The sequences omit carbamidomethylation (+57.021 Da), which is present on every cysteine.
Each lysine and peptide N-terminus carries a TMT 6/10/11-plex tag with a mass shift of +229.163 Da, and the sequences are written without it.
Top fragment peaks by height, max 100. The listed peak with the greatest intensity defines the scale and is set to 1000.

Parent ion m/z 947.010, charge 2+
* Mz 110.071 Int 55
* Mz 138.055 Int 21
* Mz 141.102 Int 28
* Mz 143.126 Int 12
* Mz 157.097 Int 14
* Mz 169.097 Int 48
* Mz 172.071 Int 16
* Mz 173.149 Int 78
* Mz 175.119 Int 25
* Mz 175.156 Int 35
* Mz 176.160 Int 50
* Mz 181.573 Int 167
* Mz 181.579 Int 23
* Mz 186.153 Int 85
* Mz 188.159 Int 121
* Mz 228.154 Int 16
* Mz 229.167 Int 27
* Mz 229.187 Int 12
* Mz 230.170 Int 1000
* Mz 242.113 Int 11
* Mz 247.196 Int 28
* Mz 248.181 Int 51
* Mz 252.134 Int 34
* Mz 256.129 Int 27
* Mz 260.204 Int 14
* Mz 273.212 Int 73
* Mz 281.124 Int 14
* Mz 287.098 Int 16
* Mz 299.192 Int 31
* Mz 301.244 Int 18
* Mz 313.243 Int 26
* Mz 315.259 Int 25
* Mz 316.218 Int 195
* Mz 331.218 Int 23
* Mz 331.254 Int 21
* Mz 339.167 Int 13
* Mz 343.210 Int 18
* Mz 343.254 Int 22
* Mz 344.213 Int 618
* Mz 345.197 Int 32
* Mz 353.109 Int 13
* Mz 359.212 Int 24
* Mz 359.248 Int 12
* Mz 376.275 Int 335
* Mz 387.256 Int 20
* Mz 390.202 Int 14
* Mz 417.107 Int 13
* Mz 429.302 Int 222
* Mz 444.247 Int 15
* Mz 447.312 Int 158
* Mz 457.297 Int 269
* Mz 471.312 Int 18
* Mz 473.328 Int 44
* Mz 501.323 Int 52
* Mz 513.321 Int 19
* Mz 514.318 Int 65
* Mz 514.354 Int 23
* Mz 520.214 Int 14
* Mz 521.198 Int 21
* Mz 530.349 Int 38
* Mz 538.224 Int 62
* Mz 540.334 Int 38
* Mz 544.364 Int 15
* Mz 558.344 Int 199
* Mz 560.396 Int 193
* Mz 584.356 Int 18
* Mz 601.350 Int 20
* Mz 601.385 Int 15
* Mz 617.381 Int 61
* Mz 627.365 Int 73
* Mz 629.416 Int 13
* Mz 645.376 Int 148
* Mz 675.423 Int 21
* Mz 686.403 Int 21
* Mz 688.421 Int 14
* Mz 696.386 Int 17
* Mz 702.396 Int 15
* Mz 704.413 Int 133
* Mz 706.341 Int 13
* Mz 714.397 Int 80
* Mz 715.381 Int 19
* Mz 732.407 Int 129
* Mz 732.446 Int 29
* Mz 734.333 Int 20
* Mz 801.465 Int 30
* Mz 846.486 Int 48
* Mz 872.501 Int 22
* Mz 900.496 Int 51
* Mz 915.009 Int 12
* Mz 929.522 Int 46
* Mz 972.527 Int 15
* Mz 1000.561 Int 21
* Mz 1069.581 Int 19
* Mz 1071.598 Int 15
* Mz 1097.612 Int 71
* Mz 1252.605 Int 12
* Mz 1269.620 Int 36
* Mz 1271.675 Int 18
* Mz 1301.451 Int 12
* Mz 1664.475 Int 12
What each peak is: 230.170 -> intact tag; 344.213 -> b1; 376.275 -> y1; 457.297 -> b2; 429.302 -> a2; 558.344 -> b3; 316.218 -> a1; 560.396 -> y3; 447.312 -> y2; 645.376 -> b4; 704.413 -> a5; 732.407 -> b5; 714.397 -> b5-H2O; 627.365 -> b4-H2O; 1097.612 -> y9-CH4SO; 617.381 -> a4; 900.496 -> b7; 169.097 -> int PA; 846.486 -> y6; 929.522 -> y7-CH4SO; 530.349 -> a3; 540.334 -> b3-H2O; 1269.620 -> b11-CH4SO; 732.446 -> y5; 141.102 -> int PA-CO; 256.129 -> int SPA; 872.501 -> a7; 675.423 -> y4; 1000.561 -> y8-CH4SO; 715.381 -> b5-NH3; 1271.675 -> y11-CH4SO; 287.098 -> int NGD; 172.071 -> int NG; 359.248 -> y1-NH3; 915.009 -> precursor-CH4SO²⁺
Best match: NLTSSPAM[Oxidation]NGDLAK (high, 99%)
Mods: oxidation on M8
Elemental formula: C74[13C]8H139N19[15N]2O27S
Cleavages seen: 12 of 13
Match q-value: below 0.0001
Protein: 182 kDa tankyrase-1-binding protein (Tnks1bp1, P58871)
Protein positions: 243-256
Organism: Mus musculus
Residues whose order the peaks leave open: P6-A7

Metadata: Source species: Mus musculus. For digestion, trypsin was used. The instrument was Orbitrap Eclipse, and the fragmentation method was HCD.